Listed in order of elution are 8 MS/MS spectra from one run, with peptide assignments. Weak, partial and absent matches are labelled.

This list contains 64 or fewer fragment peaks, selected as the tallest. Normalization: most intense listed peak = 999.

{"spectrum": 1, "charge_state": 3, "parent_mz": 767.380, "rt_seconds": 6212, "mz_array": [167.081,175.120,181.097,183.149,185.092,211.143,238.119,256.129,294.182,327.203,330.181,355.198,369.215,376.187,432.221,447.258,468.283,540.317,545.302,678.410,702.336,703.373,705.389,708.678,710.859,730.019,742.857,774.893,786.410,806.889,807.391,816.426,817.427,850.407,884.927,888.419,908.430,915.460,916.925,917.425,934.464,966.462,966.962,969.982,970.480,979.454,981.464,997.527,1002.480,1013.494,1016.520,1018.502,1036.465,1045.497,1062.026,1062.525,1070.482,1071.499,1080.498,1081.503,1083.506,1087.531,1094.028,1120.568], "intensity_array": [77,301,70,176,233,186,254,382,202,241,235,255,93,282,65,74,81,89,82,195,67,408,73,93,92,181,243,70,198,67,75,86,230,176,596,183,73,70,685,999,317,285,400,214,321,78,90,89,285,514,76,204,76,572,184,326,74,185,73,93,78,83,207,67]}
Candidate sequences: unknown
Observed mass: 2299.118 Da

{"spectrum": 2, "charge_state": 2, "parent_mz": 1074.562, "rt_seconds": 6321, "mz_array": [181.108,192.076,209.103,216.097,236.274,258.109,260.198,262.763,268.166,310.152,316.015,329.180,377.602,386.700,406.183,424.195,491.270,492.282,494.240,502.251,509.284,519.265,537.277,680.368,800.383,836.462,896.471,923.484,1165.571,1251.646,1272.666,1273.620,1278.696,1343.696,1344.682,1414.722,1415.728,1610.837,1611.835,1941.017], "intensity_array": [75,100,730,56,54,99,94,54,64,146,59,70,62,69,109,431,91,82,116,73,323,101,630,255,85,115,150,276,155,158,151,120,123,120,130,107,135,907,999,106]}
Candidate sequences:
1) AHTNLPVAAYNVSGEYSLIK selected as M+1	90%
Molecular formula: C97H151N25O30 | Observed mass: 2147.109 Da (M+1 peak)
Assigned peaks: y2 260.198, y8 896.471, y12 1343.696, y13 1414.722, y15 1610.837, b2 209.103, b3 310.152, b4 424.195, b5 537.277, b12 1251.646, b4-H2O 406.183, b5-H2O 519.265, a2 181.108, a5 509.284, int. TN 216.097, int. PVA 268.166, int. TNL 329.180, y13 M+1 1415.728, y15 M+1 1611.835

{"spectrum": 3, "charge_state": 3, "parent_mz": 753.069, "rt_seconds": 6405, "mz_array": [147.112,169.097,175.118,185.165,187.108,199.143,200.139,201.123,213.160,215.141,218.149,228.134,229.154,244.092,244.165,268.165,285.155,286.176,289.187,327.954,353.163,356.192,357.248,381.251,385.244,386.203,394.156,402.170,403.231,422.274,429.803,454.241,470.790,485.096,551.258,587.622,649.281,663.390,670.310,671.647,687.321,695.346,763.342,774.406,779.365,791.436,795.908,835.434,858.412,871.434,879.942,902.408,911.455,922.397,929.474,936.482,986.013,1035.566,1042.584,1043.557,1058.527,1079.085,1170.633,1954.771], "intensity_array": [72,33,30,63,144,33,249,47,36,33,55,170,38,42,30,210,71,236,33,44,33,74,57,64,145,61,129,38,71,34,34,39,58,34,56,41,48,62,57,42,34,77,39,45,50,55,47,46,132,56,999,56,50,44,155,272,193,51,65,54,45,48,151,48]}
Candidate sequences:
1) VSVVIPAYNEEDRLPGTLQR selected as M+1	90%
Molecular formula: C99H162N28O32 | Observed mass: 2256.185 Da (M+1 peak)
Assigned peaks: y1 175.118, y8^2 470.790, y13^2 795.908, y15^2 879.942, y16^2 936.482, y17^2 986.013, y18^2 1035.566, y19^2 1079.085, b2 187.108, b3 286.176, b4 385.244, y15-NH3^2 871.434, b2-H2O 169.097, b3-H2O 268.165, a4 357.248, int. VI-CO 185.165, int. VV 199.143, int. VI 213.160, int. TL 215.141, int. NE 244.092, int. VIPA 381.251

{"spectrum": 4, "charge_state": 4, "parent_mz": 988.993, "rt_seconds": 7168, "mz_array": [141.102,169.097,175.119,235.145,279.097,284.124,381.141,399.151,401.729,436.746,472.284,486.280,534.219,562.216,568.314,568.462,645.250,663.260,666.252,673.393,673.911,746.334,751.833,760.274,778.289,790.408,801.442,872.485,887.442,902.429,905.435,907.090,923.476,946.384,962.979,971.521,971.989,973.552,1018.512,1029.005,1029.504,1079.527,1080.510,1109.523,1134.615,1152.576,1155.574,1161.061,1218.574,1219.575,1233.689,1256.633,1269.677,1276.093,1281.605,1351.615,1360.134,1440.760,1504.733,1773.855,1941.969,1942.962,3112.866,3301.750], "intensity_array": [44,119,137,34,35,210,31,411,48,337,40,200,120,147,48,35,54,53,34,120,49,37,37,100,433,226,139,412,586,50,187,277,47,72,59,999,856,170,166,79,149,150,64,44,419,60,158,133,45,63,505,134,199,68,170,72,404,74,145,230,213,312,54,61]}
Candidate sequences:
1) KGSITSVQAVYVPADDYTDPAPATTFTHLDATTNLDR selected as M+1	90%
Molecular formula: C173H267N45O61 | Observed mass: 3951.943 Da (M+1 peak)
Assigned peaks: y1 175.119, y7 790.408, y8 905.435, y9 1018.512, y10 1155.574, y11 1256.633, y13 1504.733, y16 1773.855, y16^2 887.442, y18 1941.969, y19^2 1029.005, y20^2 1079.527, y21^2 1161.061, y22^2 1218.574, y23^2 1276.093, y25^2 1360.134, y25^3 907.090, b7 673.393, b8 801.442, b9 872.485, b9^2 436.746, b10^2 486.280, b11 1134.615, b12 1233.689, y18-NH3^2 962.979, y25-NH3^2 1351.615, b2-NH3 169.097, b5-H2O^2 235.145, int. DY 279.097, int. PAD 284.124, int. PADD 399.151, int. PADDY 562.216, int. PADDYT 663.260, y19^2 M+1 1029.504, y18 M+1 1942.962

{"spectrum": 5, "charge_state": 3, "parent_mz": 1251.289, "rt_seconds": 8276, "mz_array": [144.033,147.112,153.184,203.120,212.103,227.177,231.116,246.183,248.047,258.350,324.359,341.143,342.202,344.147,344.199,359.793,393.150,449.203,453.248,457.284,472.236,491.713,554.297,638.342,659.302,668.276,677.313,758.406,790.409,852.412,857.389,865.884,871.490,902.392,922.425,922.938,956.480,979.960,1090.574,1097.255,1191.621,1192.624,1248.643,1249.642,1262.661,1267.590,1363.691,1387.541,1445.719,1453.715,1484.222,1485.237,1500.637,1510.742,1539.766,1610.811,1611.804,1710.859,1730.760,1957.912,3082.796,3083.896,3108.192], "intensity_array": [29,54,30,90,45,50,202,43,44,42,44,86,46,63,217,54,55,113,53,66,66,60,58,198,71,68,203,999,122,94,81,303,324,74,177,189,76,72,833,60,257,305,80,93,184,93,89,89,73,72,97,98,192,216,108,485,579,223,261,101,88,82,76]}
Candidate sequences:
1) MVILVDDEDRENEGDLILAAEFATPQNINFMVK selected as M+2	90%
Molecular formula: C164H261N41O55S2 | Observed mass: 3750.845 Da (M+2 peak)
Assigned peaks: y1 147.112, y2 246.183, y5 638.342, y9 1090.574, y10 1191.621, y11 1262.661, b2 231.116, b3 344.199, b4 457.284, b15 1730.760, b15^2 865.884, b16^2 922.425, a2 203.120, int. DLI 342.202, int. EFAT 449.203, int. PQNI 453.248, y10 M+1 1192.624

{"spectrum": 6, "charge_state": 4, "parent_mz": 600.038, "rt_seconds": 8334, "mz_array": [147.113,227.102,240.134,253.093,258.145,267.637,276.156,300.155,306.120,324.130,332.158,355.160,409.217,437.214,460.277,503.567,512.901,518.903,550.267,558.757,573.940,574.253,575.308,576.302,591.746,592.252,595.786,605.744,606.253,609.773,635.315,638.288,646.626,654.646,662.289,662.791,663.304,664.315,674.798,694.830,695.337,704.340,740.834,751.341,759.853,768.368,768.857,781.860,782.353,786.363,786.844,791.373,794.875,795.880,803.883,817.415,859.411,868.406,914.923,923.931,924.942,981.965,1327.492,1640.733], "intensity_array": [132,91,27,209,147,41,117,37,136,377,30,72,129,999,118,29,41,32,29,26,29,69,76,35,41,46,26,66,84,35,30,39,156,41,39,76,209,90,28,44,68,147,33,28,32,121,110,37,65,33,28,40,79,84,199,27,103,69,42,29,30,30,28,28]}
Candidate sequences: unidentified
Observed mass: 2396.123 Da

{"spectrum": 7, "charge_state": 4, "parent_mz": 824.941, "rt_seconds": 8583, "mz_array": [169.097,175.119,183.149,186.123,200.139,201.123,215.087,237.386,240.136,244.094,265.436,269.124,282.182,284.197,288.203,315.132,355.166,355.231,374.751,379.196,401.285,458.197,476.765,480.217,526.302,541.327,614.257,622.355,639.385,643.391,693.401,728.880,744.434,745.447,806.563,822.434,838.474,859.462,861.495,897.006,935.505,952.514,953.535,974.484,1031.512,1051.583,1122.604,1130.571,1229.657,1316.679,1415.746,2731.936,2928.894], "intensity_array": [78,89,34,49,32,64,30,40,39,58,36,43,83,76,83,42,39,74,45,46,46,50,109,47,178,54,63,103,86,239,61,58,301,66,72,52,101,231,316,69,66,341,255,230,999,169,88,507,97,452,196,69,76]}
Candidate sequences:
1) LGLAANVAQNVASLGGEAMLVSVVGDDTGANLLR selected as M+1	99%
Molecular formula: C140H239N41O48S | Observed mass: 3295.735 Da (M+1 peak)
Assigned peaks: y1 175.119, y2 288.203, y3 401.285, y6 643.391, y7 744.434, y8 859.462, y9 974.484, y10 1031.512, y11 1130.571, y12 1229.657, y13 1316.679, y14 1415.746, b3 284.197, b4 355.231, b7 639.385, b9 838.474, b10 952.514, b11 1051.583, b7-NH3 622.355, b8-NH3 693.401, b10-NH3 935.505, int. SL 201.123, int. GGE 244.094, int. GGEA 315.132

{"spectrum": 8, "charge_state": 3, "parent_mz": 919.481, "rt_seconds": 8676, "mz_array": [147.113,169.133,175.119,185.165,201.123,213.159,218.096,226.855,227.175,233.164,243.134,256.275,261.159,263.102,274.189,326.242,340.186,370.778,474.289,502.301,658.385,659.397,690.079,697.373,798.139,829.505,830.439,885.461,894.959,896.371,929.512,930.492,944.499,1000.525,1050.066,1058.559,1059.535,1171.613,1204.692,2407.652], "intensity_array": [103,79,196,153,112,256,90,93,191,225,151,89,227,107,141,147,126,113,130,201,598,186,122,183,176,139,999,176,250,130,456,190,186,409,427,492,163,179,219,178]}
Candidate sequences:
1) IVIYDFGGGTFDVSILEVGDGVVEVR selected as M+1	90%
Molecular formula: C126H195N29O40 | Observed mass: 2755.421 Da (M+1 peak)
Assigned peaks: y1 175.119, y2 274.189, y4 502.301, y6 658.385, y8 830.439, y9 929.512, y10 1058.559, y11 1171.613, b2 213.159, b3 326.242, a2 185.165, int. SI 201.123, int. IL 227.175, int. LE 243.134, int. DF 263.102

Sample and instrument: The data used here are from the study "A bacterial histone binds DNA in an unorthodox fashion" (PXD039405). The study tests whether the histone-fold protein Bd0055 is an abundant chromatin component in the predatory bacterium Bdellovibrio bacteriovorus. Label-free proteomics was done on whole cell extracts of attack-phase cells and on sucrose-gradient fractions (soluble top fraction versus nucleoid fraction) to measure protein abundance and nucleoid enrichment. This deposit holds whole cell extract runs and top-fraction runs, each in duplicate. Conditions of this sample: organism: Bdellovibrio bacteriovorus; material: cells; extract: whole cell extract; method: Q Exactive, HCD, 120 min gradient. Cleaved with trypsin. Fragmentation = HCD.